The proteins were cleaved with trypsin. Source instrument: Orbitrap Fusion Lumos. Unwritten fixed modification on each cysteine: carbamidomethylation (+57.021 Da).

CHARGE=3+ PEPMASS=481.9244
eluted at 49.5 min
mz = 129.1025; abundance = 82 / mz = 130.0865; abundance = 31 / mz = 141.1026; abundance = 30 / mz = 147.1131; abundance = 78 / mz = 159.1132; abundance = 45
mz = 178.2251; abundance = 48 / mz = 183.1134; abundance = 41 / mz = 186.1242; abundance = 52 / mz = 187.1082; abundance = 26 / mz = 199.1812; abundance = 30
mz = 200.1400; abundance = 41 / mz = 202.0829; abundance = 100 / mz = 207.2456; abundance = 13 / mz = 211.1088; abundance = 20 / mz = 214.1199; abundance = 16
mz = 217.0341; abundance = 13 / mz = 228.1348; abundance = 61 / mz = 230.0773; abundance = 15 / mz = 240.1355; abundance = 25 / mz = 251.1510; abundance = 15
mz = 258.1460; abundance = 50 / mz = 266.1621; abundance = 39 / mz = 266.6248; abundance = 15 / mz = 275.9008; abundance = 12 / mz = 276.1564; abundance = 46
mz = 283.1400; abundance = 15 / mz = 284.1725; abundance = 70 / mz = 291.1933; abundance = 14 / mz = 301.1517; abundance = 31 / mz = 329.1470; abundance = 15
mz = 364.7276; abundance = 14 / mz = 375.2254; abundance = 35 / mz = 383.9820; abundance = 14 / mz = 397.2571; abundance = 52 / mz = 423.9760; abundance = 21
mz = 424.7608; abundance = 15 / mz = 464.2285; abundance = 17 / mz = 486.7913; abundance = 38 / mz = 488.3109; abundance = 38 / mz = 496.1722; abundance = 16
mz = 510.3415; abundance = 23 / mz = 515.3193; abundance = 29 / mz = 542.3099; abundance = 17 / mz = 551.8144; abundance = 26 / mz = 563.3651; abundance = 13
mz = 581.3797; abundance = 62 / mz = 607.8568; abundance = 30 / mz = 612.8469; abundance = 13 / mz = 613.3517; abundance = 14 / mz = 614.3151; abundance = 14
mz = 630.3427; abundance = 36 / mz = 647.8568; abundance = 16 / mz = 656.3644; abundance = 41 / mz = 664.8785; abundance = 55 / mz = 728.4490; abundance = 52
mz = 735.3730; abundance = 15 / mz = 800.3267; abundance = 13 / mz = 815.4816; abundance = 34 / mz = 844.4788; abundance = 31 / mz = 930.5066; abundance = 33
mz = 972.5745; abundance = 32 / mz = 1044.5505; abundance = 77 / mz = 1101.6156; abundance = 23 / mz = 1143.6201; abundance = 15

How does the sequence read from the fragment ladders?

The uncharged mass of the precursor at m/z 481.9244 (3+) is 1442.751 Da.

From a start of water plus a proton (19.018), the y ions read from the C-terminal end:
y1 147.1131: +128.0953 = K
y2 284.1725: +137.0594 = H
y3 397.2571: +113.0846 = L/I
y4 510.3415: +113.0844 = L/I
y5 581.3797: +71.0382 = A
y6 728.4490: +147.0693 = F
y7 815.4816: +87.0326 = S
y8 930.5066: +115.0250 = D
y9 1044.5505: +114.0439 = N
y10 1143.6201: +99.0696 = V
Spacing between the final y ion and MH+: 300.14 = a gap that fits H + Y, or N + W (order open)

b-ion ladder, read starting at the N-terminus, from a single proton (1.007):
b2 187.1082: +186.1009 = a gap that fits S + V (order open)
b3 301.1517: +114.0435 = N

That gives [186.1009 Da]NVNDSFALLHK; these steps do not settle the rest. Mass does not tell L from I, so L stands for either.

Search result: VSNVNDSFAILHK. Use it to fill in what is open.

VS weighs 186.100, for the gap of 186.1009.
The whole peptide comes to 1442.752 Da, against 1442.751 measured.

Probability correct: 99%
Annotation: 129.1025: y1-18, 130.0865: y1-17, 147.1131: y1, 159.1132: a2, 187.1082: b2, 266.1621: y2-18, 283.1400: b3-18, 284.1725: y2, 291.1933: y5^2, 301.1517: b3, 329.1470: int VND, 364.7276: y6^2, 397.2571: y3, 510.3415: y4, 581.3797: y5, 728.4490: y6, 815.4816: y7, 930.5066: y8, 1044.5505: y9, 1143.6201: y10
Likely interfering peptide: INLEKENLLVEK (3+, m/z 481.28): 228.1348: b2, 276.1564: y2, 375.2254: y3, 488.3109: y4, 844.4788: y7, 972.5745: y8, 1101.6156: y9